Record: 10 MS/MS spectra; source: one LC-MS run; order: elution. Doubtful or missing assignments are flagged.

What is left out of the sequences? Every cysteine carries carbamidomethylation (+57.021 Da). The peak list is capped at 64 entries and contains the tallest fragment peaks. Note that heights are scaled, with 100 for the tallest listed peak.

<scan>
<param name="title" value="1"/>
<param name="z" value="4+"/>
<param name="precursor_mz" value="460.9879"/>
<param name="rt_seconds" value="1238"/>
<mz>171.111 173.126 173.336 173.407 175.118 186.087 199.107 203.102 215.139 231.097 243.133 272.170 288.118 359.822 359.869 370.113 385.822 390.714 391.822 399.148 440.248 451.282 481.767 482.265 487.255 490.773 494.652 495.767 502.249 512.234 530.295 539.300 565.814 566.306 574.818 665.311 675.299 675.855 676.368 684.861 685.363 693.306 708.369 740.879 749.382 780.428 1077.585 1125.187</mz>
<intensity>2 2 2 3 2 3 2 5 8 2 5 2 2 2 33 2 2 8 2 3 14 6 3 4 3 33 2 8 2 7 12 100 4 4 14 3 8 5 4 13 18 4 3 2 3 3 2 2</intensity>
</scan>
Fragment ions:
m/z 171.111: internal PT-CO
m/z 175.118: y1
m/z 199.107: internal PT
m/z 203.102: internal ET-CO
m/z 215.139: a2
m/z 231.097: internal ET
m/z 243.133: b2
m/z 272.170: y2
m/z 288.118: internal TEG
m/z 359.869: y9+++
m/z 390.714: y6++
m/z 440.248: y7++
m/z 481.767: y8-H2O++
m/z 482.265: y8-NH3++
m/z 490.773: y8++
m/z 512.234: b5-H2O
m/z 530.295: y9-H2O++
m/z 539.300: y9++
m/z 565.814: y10-H2O++
m/z 566.306: y10-NH3++
m/z 574.818: y10++
m/z 665.311: a6
m/z 675.299: b6-H2O
m/z 675.855: y12-H2O++
m/z 676.368: y5-NH3
m/z 684.861: y12++
m/z 685.363: y12++ 13C
m/z 693.306: b6
m/z 740.879: y13-NH3++
m/z 749.382: y13++
m/z 780.428: y6
m/z 1077.585: y9
Likeliest peptide: LETEGYAPTVSHQRPR, probability 0.99
Error: -0.1 ppm; Organism: Ferrimicrobium acidiphilum

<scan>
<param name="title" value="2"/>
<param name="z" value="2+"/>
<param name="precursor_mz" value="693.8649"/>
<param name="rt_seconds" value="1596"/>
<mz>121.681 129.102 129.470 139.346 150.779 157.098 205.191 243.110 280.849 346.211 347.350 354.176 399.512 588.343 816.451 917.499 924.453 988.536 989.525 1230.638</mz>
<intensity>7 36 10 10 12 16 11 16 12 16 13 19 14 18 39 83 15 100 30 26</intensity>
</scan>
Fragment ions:
m/z 129.102: a2
m/z 157.098: b2
m/z 243.110: internal GGQ
m/z 346.211: y3
m/z 588.343: y5
m/z 816.451: y7
m/z 917.499: y8
m/z 988.536: y9
m/z 1230.638: y12
Likeliest peptide: GVGGQATDIELQAK, probability 0.90
Error: +0.1 ppm; Organism: Ferrimicrobium acidiphilum

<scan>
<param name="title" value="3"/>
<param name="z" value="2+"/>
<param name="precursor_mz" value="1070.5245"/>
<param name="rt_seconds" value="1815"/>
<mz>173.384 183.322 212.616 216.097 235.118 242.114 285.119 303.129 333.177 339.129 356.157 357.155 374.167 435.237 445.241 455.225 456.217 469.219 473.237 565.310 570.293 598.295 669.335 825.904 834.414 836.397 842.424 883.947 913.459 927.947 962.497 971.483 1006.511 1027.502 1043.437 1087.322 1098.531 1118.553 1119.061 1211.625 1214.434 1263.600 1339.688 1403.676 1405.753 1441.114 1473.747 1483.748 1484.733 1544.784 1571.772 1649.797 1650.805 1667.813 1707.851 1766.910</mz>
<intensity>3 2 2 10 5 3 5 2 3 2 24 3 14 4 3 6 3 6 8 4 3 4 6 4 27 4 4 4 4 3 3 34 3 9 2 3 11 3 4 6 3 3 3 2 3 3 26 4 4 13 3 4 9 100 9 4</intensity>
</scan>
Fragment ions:
m/z 216.097: b2
m/z 242.114: internal PSG
m/z 285.119: b3-H2O
m/z 303.129: b3
m/z 356.157: b4-H2O
m/z 374.167: b4
m/z 445.241: a5
m/z 455.225: b5-H2O
m/z 456.217: b5-NH3
m/z 473.237: b5
m/z 565.310: y4
m/z 570.293: b6
m/z 825.904: y15-NH3++
m/z 834.414: y15++
m/z 842.424: y6
m/z 883.947: y16++
m/z 913.459: y7
m/z 1027.502: y8
m/z 1098.531: y9
m/z 1211.625: y10
m/z 1339.688: y11
m/z 1483.748: y13
m/z 1649.797: y15-H2O
m/z 1650.805: y15-NH3
m/z 1667.813: y15
m/z 1766.910: y16
Likeliest peptide: NTSAVPSGSQLANANYNYIR, probability 0.99
Error: -0.0 ppm; Organism: Ferrimicrobium acidiphilum

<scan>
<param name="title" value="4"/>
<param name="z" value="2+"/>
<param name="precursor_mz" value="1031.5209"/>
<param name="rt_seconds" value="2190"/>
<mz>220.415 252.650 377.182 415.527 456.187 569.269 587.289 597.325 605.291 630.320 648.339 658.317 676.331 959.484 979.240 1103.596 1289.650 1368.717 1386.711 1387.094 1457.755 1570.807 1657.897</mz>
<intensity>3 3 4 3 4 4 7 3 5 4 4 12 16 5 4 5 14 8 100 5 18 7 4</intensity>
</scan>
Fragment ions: none made
Likeliest peptide: no confident match

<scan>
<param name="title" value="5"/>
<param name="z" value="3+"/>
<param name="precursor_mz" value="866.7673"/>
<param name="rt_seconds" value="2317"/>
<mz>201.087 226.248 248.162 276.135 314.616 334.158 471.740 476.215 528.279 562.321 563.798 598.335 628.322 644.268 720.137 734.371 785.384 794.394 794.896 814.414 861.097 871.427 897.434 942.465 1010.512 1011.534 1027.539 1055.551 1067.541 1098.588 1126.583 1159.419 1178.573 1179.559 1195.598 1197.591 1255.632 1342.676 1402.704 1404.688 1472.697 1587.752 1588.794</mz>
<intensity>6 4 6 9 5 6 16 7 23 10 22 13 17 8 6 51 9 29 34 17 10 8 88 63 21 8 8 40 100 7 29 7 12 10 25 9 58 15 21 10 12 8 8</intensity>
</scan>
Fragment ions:
m/z 201.087: internal AE
m/z 248.162: y2
m/z 276.135: internal FQ
m/z 471.740: b9++
m/z 476.215: internal AEFQ
m/z 528.279: b10++
m/z 562.321: y5
m/z 563.798: b11++
m/z 598.335: b5
m/z 628.322: b12++
m/z 734.371: y7
m/z 785.384: b15-H2O++
m/z 794.394: b15++
m/z 794.896: b15++ 13C
m/z 814.414: b7
m/z 871.427: b8
m/z 897.434: y8
m/z 942.465: b9
m/z 1010.512: y9
m/z 1055.551: b10
m/z 1067.541: y10
m/z 1098.588: a11
m/z 1126.583: b11
m/z 1178.573: y11-NH3
m/z 1195.598: y11
m/z 1255.632: b12
m/z 1342.676: y12
m/z 1402.704: b13
Likeliest peptide: RVDNITDGALAEFQGIYGDNSLTK picked at isotope +1, probability 0.99
Organism: Ferrimicrobium acidiphilum

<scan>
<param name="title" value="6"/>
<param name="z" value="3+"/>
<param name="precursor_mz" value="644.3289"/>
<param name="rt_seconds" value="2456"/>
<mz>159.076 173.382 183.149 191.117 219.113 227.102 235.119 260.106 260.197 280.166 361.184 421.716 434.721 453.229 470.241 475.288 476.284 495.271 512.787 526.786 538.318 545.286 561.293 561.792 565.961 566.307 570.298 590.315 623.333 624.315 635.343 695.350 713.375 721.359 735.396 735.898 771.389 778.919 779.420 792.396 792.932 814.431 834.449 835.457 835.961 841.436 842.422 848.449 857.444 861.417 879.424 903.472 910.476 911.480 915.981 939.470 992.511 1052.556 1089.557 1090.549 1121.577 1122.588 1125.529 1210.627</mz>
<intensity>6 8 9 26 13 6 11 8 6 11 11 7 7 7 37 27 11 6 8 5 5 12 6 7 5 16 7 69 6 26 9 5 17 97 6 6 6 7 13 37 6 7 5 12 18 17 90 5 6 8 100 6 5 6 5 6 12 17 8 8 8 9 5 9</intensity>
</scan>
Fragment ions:
m/z 159.076: internal SA
m/z 191.117: a2
m/z 219.113: b2
m/z 227.102: internal Q(+0.98)P
m/z 235.119: internal PH
m/z 260.197: y2
m/z 361.184: y6++
m/z 421.716: b7++
m/z 453.229: b4
m/z 470.241: b8++
m/z 475.288: y4
m/z 495.271: internal FPHI
m/z 526.786: b9++
m/z 538.318: a5
m/z 545.286: y10++
m/z 561.293: b10-H2O++
m/z 561.792: b10-NH3++
m/z 566.307: b5
m/z 570.298: b10++
m/z 590.315: y5
m/z 624.315: internal PHIFQ(+0.98)
m/z 713.375: b6
m/z 721.359: y6
m/z 792.396: y7
m/z 814.431: a7
m/z 842.422: b7
m/z 861.417: y8-H2O
m/z 879.424: y8
m/z 911.480: a8
m/z 939.470: b8
m/z 992.511: y9
m/z 1052.556: b9
m/z 1089.557: y10
m/z 1121.577: b10-H2O
m/z 1122.588: b10-H2O 13C
m/z 1210.627: b11
Likeliest peptide: AFPHIFQ(+0.98)PLSAMN(+0.98)SQIK, probability 0.98
Error: -0.5 ppm; Organism: Ferrimicrobium acidiphilum

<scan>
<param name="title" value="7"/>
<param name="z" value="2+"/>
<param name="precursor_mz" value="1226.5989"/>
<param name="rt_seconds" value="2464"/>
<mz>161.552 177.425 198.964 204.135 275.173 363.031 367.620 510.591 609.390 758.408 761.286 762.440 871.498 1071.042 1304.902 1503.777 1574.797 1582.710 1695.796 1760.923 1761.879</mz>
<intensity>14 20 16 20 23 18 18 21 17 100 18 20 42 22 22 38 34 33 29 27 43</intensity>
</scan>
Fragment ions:
m/z 204.135: y2
m/z 275.173: y3
m/z 758.408: y8
m/z 871.498: y9
m/z 1503.777: y15
m/z 1574.797: y16
Likeliest peptide: ASGALYEWAGGYAFHLPTVADAGK, probability 0.90
Error: -1.1 ppm; Organism: Ferrimicrobium acidiphilum

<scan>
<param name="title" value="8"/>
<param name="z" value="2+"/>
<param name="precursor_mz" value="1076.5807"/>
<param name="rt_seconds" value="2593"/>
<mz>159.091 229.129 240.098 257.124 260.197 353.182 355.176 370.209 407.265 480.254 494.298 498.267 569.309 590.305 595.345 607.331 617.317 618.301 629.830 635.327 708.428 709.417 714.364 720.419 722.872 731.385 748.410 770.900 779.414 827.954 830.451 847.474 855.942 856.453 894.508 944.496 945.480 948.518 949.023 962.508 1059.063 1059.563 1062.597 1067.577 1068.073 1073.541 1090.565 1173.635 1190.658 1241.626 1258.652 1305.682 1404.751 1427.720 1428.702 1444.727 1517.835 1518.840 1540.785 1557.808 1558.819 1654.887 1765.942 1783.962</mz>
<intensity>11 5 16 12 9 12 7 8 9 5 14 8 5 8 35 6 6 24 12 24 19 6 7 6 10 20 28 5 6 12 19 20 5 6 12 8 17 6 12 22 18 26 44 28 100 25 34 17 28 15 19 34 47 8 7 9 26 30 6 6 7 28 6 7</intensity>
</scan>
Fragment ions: none made
Likeliest peptide: unidentified

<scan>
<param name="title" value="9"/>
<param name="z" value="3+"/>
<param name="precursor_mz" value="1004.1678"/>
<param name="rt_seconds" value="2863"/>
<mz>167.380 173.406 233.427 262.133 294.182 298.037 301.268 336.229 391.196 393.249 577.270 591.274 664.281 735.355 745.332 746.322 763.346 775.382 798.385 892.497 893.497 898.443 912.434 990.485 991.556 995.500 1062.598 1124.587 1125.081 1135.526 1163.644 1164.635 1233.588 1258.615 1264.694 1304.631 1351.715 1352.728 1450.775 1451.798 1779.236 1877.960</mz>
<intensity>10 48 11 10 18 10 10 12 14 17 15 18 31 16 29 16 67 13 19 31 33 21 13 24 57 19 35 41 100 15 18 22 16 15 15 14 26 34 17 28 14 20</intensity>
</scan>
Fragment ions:
m/z 294.182: y2
m/z 391.196: internal GAYV
m/z 393.249: y3
m/z 664.281: b6
m/z 745.332: b7-H2O
m/z 746.322: b7-NH3
m/z 763.346: b7
m/z 892.497: y8
m/z 893.497: y8 13C
m/z 991.556: y9
m/z 1062.598: y10
m/z 1124.587: y22++
m/z 1125.081: y22++ 13C
m/z 1135.526: b11
m/z 1163.644: y11
m/z 1264.694: y12
m/z 1351.715: y13
m/z 1352.728: y13 13C
m/z 1450.775: y14
Likeliest peptide: AN(+0.98)WGAYVPGAFPDNVVSTTAVNANTVVFK, probability 0.80 / something else, probability 0.20

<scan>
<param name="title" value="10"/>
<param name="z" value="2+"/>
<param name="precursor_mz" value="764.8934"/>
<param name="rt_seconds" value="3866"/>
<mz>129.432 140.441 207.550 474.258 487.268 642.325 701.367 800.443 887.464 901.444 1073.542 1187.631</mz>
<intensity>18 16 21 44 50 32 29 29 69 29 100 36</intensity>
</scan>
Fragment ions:
m/z 487.268: y4
m/z 642.325: b6
m/z 701.367: y6
m/z 800.443: y7
m/z 887.464: y8
m/z 1073.542: y9
Likeliest peptide: ASSPIWSVVDGPWK, probability 0.90
Error: +0.0 ppm; Organism: Ferrimicrobium acidiphilum

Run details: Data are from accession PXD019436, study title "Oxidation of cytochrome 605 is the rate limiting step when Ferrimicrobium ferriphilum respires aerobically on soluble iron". Organism(s): Ferrimicrobium acidiphilum DSM 19497. Sample conditions: strain: DSM 19497; material: cells. For digestion, trypsin was used. Instrument: Orbitrap Fusion; fragmentation: HCD.